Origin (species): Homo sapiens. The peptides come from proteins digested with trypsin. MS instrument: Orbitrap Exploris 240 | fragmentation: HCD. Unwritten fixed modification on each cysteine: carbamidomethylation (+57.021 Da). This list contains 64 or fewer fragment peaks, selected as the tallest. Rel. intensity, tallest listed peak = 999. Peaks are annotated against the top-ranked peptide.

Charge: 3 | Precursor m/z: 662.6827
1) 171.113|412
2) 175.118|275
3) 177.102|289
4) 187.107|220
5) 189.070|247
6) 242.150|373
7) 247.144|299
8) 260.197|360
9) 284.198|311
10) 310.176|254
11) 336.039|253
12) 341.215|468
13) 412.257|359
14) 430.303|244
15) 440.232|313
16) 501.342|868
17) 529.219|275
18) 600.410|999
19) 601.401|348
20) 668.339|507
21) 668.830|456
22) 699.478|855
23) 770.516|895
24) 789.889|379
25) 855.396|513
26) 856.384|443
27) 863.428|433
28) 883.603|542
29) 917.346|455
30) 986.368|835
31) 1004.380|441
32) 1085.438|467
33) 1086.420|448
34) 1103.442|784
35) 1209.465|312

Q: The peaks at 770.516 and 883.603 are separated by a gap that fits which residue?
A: They sit 113.087 apart, and that matches leucine or isoleucine (L/I) (residue mass 113.084).

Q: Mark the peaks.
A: y2 +LK 260.197, y4 +AV 430.303, y5 +A 501.342, y6 +V 600.410, y7 +V 699.478, y8 +A 770.516, y9 +L 883.603, b8 917.346, b9 +S 1004.380, b10 +V 1103.442, b9-H2O 986.368, b10-H2O 1085.438, a2 177.102, AV internal 171.113, SV internal 187.107, VAA internal 242.150, VLA internal 284.198

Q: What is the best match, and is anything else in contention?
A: GFMDHEAESVLAVVAAVLK [98%]

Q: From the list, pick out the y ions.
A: y2, y4, y5, y6, y7, y8 and y9.

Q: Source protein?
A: Unconventional myosin-Ib (MYO1B, O43795), residues 262 to 280.

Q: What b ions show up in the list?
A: b8, b9 and b10.